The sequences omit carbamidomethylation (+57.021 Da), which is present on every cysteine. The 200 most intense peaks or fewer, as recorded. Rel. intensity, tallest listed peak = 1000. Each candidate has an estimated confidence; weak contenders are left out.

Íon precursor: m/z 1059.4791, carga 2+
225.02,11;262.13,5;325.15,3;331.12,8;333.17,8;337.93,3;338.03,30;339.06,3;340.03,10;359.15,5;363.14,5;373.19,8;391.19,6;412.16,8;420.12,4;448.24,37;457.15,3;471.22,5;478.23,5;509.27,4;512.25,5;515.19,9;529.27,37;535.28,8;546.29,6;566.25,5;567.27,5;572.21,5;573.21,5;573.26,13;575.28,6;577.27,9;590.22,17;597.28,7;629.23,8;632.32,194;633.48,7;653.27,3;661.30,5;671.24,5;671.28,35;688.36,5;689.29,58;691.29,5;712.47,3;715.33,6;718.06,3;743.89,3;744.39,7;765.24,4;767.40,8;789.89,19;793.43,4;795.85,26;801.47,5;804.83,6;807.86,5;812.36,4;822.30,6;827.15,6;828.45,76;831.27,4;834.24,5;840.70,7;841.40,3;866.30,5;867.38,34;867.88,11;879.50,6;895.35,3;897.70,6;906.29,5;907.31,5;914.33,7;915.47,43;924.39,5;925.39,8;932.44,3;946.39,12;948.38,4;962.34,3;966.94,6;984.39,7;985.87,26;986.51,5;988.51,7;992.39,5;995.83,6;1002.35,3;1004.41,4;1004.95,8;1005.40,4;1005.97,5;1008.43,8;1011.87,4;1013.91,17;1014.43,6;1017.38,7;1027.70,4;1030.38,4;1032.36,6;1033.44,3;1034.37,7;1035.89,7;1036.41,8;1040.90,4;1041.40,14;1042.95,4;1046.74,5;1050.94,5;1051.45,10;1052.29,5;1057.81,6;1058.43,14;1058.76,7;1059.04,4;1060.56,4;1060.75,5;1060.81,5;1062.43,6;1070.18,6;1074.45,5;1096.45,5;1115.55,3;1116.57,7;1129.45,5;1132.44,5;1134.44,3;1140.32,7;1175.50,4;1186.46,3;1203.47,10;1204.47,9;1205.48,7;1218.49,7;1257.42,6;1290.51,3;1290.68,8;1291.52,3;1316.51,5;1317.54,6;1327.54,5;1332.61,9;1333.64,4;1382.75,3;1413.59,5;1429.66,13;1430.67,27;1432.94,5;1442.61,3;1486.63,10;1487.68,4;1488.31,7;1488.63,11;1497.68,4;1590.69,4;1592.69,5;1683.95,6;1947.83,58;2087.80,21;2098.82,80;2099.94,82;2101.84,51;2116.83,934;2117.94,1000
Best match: AVVDGSCPCGEASPVPSSVDK
ID confidence: 90%
Modified residues: only the fixed ones
Molecular formula: C86H140N24O34S2
Monoisotopic mass: 2116.9405 Da
Precursor mass error: +1.5 ppm
Intensity explained: 44%
Bonds covered: 11 of 20
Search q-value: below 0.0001
Observed mass: 2116.944 Da
Explained peaks:
359.15	int. VDGS
448.24	y4
515.19	int. PCGEA
535.28	y5
632.32	y6
661.30	a7
671.28	b7-18
689.29	b7
715.33	y14^2+
828.45	y8
867.38	y17^2+
867.88	y17^2+ 13C
915.47	y9
986.51	y10
1115.55	y11
1132.44	b11
1203.47	b12
1204.47	b12 13C
1205.48	b12 13C2
1290.51	b13
1332.61	y13
1429.66	y14
1486.63	b15
1947.83	y19
2117.94	parent

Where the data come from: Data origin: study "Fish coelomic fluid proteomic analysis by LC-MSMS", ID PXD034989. Digestion: trypsin. Mass spectrometer: timsTOF Pro.